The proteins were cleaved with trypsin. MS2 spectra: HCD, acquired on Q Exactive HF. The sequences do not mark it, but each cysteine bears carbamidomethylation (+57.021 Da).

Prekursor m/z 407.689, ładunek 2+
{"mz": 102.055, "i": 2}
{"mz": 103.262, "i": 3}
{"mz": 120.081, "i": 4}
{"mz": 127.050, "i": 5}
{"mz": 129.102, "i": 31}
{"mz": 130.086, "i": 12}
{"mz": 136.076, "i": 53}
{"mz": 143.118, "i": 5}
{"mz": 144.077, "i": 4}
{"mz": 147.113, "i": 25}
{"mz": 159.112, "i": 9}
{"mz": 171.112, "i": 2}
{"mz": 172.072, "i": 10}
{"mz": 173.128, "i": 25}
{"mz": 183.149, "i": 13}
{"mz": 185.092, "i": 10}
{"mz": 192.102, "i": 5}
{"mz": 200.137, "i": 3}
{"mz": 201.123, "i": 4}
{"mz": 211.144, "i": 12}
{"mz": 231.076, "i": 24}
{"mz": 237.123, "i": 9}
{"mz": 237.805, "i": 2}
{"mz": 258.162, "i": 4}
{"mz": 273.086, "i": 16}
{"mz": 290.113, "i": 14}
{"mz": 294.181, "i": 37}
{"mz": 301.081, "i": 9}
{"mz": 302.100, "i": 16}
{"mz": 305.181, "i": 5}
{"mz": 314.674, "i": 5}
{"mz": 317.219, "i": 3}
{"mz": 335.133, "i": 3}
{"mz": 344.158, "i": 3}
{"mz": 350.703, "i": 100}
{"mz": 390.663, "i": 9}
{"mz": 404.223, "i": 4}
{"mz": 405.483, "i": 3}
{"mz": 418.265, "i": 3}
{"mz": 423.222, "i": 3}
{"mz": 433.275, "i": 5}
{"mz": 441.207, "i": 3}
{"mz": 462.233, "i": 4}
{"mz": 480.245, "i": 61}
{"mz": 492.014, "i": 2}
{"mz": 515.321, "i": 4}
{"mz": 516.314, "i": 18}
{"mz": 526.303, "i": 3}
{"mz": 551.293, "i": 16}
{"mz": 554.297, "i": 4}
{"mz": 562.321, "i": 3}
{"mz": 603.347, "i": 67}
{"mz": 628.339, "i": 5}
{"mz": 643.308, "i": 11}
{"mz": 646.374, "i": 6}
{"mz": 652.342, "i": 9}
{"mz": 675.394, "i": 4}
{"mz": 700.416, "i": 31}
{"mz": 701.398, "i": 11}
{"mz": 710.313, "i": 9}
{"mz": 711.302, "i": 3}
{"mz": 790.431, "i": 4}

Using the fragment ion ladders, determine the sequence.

The neutral mass of the precursor (m/z 407.689, 2+) is 813.363 Da.

Here is the y series, read from the C-terminus and starting from water plus a proton (19.018):
y1 147.113: +128.095 = K
y2 294.181: +147.068 = F
y3 423.222: +129.041 = E
y4 480.245: +57.023 = G
y5 643.308: +163.063 = Y
Remainder from the last y ion to MH+: 171.06 = tentatively G + N, order unknown

b ladder (N-terminus first), start = proton (1.007):
b2 172.072: +171.065 = tentatively G + N, order unknown
b3 335.133: +163.061 = Y

That gives [171.065]YGEFK; these steps do not settle the rest.

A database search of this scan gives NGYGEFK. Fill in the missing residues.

171.065: NG, 171.064 by calculation
Total: 813.366 Da calculated, 813.363 Da from the precursor.

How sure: 0.99
Assignments: [(480.245, "y4"), (136.076, "imm Y"), (294.181, "y2"), (129.102, "y1-H2O"), (147.113, "y1"), (130.086, "y1-NH3"), (643.308, "y5"), (172.072, "b2"), (120.081, "imm F"), (144.077, "a2"), (462.233, "y4-H2O"), (335.133, "b3"), (423.222, "y3"), (102.055, "imm E")]